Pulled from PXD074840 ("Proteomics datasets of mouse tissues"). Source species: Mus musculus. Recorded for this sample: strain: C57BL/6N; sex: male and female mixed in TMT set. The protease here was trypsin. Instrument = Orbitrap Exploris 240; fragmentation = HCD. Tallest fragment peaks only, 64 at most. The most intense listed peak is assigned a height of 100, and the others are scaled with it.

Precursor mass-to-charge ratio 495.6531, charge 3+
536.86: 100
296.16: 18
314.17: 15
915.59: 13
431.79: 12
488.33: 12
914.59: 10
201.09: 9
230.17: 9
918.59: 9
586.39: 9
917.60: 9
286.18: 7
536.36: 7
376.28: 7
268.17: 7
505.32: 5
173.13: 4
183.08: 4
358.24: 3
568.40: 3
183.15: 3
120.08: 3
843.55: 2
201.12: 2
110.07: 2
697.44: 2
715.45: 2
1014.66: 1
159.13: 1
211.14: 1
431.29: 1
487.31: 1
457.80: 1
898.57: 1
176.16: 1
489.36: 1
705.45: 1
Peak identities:
mz,ion
173.13,internal SL-CO
183.08,b2-H2O
183.15,internal PL-CO
201.09,b2
201.12,internal SL
211.14,internal PL
230.17,cleaved tag
286.18,a3
296.16,b3-H2O
314.17,b3
376.28,y1
431.79,y3^2
487.31,y2-H2O
488.33,y4^2
505.32,y2
536.86,y5^2
568.40,internal PLK[TMT6plex]
586.39,y6^2
697.44,internal PLK[TMT6plex]E
Best match: [Acetyl]-ASLVPLK[TMT6plex]EK[TMT6plex]
Confidence: 0.99
Other candidates: none
Modified residues: acetylation on the N-terminus, a TMT 6/10/11-plex tag on K7 and a TMT 6/10/11-plex tag on K9 | Molecular formula: C63[13C]8H123N13[15N]2O18 | Explained intensity: 75% | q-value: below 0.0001 | Protein match: ATP synthase F(0) complex subunit f, mitochondrial (Atp5mf, P56135) | Location: 2-10 | Protein's organism: Mus musculus | Measured neutral mass: 1483.937 Da